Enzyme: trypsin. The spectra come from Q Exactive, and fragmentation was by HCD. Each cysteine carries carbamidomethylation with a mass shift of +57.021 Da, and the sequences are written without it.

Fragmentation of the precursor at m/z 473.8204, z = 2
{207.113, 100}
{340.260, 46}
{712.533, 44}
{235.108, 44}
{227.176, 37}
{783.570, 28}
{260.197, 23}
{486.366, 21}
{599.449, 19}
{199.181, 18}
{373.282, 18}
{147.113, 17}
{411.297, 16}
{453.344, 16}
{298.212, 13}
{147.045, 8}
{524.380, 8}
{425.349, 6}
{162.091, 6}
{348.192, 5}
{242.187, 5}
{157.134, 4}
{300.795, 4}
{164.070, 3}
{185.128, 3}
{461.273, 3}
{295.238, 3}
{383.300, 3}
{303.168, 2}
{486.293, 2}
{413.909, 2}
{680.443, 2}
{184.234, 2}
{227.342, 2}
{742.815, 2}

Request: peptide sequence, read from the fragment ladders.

The neutral mass is 945.626 Da for the 2+ precursor at m/z 473.8204.

The y-ion series, read from the C-terminus, with a start of 19.018 (water plus a proton):
y1 147.113: +128.095 = K
y2 260.197: +113.084 = L/I
y3 373.282: +113.085 = L/I
y4 486.366: +113.084 = L/I
y5 599.449: +113.083 = L/I
y6 712.533: +113.084 = L/I
y7 783.570: +71.037 = A
Step from the last y ion to MH+: 163.06 = Y

Beginning at a proton (1.007), read the b ions from the N-terminus:
b2 235.108: +234.101 = possibly A + Y, or F + S, or H + P (order not shown)
b3 348.192: +113.084 = L/I
b4 461.273: +113.081 = L/I

The assignment is YALLLLLK, and calculation gives its mass as 945.626 Da. Caveat: nothing in these steps tells L from I.

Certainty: almost certain
Explained peaks: 147.113 -> y1; 157.134 -> int(AL-CO); 185.128 -> int(AL); 199.181 -> int(LL-CO); 207.113 -> a2; 227.176 -> int(LL); 235.108 -> b2; 242.187 -> y2-H2O; 260.197 -> y2; 298.212 -> int(ALL); 340.260 -> int(LLL); 348.192 -> b3; 373.282 -> y3; 411.297 -> int(ALLL); 453.344 -> int(LLLL); 461.273 -> b4; 486.366 -> y4; 599.449 -> y5; 712.533 -> y6; 783.570 -> y7